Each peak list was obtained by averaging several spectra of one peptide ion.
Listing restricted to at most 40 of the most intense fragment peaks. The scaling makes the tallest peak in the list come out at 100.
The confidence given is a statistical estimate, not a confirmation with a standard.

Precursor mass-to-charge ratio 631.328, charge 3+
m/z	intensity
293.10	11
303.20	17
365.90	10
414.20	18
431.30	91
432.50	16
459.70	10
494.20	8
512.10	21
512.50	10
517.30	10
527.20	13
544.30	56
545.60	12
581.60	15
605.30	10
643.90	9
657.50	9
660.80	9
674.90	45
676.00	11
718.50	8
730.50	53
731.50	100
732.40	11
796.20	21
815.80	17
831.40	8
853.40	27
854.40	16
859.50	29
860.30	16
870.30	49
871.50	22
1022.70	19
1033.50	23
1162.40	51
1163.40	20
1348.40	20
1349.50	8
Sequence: FPLLDNAVYEWLQQR (probable)
Formula: C89H130N22O24; Monoisotopic mass: 1890.9628 Da; Explained intensity: 69%; Source protein: CENP-B homolog protein 1 (cbh1, O14423)
Peak identities: 303.20 [y2+] | 365.90 [y5++] | 414.20 [y3-NH3+] | 431.30 [y3+] | 512.10 [y7++] | 517.30 [b9++] | 527.20 [y4-NH3+] | 544.30 [y4+] | 581.60 [b10++] | 674.90 [b11++] | 730.50 [y5+] | 731.50 [b12++] | 859.50 [y6+ or b14++] | 870.30 [b8+] | 1022.70 [y7+] | 1033.50 [b9+] | 1162.40 [b10+] | 1163.40 [b10+ M+1]

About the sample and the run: This sample is of Schizosaccharomyces pombe origin. How were the ions fragmented? By CID. Fragments were measured at unit resolution, so match them within 0.5 m/z.